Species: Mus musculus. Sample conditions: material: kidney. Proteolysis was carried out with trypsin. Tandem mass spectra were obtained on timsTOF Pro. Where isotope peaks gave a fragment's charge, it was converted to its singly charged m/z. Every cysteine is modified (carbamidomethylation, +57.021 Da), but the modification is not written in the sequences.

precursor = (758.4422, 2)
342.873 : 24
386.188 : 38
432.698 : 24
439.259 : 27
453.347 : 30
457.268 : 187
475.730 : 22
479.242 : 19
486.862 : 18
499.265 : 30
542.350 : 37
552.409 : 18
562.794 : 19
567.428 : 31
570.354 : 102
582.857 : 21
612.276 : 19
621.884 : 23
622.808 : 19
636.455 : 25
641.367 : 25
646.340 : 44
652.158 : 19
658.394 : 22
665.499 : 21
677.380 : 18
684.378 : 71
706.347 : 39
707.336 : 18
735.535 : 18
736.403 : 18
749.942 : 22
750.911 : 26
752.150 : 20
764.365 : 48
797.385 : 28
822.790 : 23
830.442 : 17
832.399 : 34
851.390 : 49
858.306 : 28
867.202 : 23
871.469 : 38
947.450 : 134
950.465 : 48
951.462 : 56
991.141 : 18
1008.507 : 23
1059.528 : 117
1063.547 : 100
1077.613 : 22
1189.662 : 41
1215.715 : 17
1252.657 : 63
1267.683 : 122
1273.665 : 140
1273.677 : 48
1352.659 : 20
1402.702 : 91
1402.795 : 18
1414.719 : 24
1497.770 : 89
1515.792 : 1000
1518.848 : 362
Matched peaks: y6 = 707.336; y7 +G = 764.365; y8 +S = 851.390; y9 +V = 950.465; y9^2 = 475.730; y10 +L = 1063.547; y13 +LII = 1402.795; b4 = 453.347; b6 +LV = 665.499; parent-NH3^2 = 749.942; y9 isotope = 951.462
Assignment: ILIILVSGTSGWEK 90%
Modifications: none | Precursor mass error: -0.6 ppm | Explained intensity: 11% | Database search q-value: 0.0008 | Organism: Mus musculus | Observed mass: 1514.870 Da | Residues the ladder does not order: T9-K14